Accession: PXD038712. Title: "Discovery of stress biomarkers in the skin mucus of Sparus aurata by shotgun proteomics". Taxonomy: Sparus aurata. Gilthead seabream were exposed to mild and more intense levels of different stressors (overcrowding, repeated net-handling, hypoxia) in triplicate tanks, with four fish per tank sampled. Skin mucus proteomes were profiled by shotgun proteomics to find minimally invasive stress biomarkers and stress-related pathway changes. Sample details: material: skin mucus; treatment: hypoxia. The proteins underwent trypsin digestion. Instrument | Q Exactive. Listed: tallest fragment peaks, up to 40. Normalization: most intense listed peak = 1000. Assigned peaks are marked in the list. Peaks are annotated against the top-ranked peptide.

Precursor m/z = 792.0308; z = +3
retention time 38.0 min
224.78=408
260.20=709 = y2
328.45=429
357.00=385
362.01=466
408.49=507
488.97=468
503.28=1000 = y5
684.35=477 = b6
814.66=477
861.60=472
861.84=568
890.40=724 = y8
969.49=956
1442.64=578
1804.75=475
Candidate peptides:
#1 ESIKPEPATSGEEEEEEGADIK (confidence 60%)
#2 something else (confidence 40%)